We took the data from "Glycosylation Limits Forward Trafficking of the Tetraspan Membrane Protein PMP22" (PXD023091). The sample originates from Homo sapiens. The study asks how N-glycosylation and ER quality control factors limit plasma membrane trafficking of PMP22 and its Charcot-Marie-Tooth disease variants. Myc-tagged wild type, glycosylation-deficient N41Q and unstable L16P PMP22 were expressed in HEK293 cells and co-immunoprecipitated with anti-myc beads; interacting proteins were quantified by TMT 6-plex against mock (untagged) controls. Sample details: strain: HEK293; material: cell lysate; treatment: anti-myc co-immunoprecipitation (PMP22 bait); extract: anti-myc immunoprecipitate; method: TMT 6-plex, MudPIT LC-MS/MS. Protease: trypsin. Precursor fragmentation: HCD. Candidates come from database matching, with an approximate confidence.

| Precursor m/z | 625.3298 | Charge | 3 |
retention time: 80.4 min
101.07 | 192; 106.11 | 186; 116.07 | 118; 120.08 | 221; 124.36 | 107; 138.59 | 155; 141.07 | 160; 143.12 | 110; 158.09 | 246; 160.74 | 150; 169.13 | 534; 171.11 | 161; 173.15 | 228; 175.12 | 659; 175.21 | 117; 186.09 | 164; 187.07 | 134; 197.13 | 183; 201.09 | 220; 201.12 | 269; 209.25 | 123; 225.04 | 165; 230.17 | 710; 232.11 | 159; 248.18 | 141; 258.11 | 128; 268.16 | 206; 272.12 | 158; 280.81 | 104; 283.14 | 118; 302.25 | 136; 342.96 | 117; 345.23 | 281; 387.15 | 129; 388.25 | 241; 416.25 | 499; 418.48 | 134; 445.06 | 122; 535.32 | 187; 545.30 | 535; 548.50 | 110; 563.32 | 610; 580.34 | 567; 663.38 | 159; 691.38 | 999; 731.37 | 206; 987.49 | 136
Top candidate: [+229.1629]-WFQPVANAADAEAVR
Estimated confidence: 99%
Chemical formula: C82[13C]4H129N22[15N]O24; Mass error: -0.5 ppm; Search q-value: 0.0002; Observed mass: 1872.968 Da
Peak labels: [(691.38, "b(3)+"), (230.17, "whole tag"), (175.12, "y(1)+"), (563.32, "b(2)+"), (545.30, "y(5)+"), (169.13, "internal PV-CO"), (416.25, "b(1)+"), (345.23, "y(3)+"), (158.09, "y(1)-NH3+"), (388.25, "a(1)+"), (120.08, "imm(F)"), (201.09, "internal AE"), (268.16, "internal PVA"), (731.37, "y(7)+"), (101.07, "imm(Q)"), (535.32, "a(2)+"), (197.13, "internal PV"), (186.09, "internal AN"), (171.11, "internal VA"), (663.38, "a(3)+"), (272.12, "internal AEA"), (987.49, "y(10)+"), (187.07, "internal AD"), (387.15, "internal ADAE"), (258.11, "internal AAD"), (143.12, "internal VA-CO")]